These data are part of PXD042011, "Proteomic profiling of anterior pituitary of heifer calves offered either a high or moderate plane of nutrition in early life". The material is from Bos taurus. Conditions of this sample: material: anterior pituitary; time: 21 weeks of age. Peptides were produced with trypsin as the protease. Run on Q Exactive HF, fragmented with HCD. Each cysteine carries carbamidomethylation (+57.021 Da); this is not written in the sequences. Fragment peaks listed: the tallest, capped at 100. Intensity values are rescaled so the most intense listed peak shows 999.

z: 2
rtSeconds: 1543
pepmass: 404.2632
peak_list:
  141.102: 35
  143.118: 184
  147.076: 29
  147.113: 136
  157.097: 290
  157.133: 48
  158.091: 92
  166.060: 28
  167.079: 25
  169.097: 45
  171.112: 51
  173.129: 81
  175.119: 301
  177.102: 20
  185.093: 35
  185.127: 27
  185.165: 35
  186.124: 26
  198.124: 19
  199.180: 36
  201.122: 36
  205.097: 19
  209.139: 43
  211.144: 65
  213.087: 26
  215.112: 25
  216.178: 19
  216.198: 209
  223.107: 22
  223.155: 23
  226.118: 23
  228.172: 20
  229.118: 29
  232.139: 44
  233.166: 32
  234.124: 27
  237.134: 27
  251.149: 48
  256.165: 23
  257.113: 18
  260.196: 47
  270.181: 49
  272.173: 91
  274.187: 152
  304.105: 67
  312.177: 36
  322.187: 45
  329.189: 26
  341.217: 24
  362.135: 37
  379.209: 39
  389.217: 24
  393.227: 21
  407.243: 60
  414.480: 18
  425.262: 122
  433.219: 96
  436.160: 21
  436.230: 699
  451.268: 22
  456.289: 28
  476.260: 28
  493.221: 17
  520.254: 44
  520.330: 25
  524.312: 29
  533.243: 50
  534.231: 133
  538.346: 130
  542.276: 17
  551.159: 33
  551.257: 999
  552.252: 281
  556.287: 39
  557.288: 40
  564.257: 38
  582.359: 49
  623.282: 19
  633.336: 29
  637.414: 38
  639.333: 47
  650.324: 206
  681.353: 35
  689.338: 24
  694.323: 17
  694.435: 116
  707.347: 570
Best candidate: LGVILHR (0.90); or IGVHLIR (0.05)
Mass error: -1.0 ppm | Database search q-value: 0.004 | From protein: Protein MON2 homolog (MON2, A0AAA9T6Y7) | Protein positions: 1303-1309 | Taxon: Bos taurus | Observed mass: 806.512 Da
What each peak is for the first candidate: 175.119 = y(1) +R | 312.177 = y(2) +H | 425.262 = y(3) +L | 538.346 = y(4) +I | 637.414 = y(5) +V | 694.435 = y(6) +G | 171.112 = b(2) +LG | 270.181 = b(3) +V | 158.091 = y(1)-NH3 | 143.118 = a(2)